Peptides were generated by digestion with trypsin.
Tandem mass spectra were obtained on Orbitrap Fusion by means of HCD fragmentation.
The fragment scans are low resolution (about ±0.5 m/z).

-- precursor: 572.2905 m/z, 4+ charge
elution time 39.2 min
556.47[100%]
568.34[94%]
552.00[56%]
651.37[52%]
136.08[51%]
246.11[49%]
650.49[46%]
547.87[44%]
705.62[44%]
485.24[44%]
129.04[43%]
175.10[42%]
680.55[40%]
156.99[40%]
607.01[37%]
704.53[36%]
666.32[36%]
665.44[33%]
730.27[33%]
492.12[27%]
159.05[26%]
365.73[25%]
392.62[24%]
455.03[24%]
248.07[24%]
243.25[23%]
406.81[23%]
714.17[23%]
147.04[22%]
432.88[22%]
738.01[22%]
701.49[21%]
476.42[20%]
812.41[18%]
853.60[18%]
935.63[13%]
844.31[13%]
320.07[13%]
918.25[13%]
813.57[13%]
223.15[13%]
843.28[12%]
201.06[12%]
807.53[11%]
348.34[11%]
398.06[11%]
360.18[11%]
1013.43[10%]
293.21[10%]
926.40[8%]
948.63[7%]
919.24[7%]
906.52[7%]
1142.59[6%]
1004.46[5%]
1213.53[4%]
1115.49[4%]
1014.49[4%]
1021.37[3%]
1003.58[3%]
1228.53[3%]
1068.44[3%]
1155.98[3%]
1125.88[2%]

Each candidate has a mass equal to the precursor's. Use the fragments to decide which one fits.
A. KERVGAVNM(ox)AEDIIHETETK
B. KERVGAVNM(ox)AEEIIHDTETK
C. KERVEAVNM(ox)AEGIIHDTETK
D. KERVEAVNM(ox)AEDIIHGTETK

Option: C; peptide: KERVEAVNM(ox)AEGIIHDTETK. Counting the matched b and y ions gives 5 for A, 8 for B, 17 for C and 14 for D.

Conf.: confident, 99%
What each peak is:
m/z 147.04: y1
m/z 248.07: y2
m/z 730.27: y6
m/z 365.73: y6++
m/z 843.28: y7
m/z 1013.43: y9
m/z 1142.59: y10
m/z 1213.53: y11
m/z 607.01: y11++
m/z 738.01: y13++
m/z 812.41: b7
m/z 406.81: b7++
m/z 926.40: b8
m/z 666.32: b12++
m/z 129.04: y1-H2O
m/z 360.18: y3-NH3
m/z 680.55: b18+++ or y12++
m/z 1014.49: y9 M+1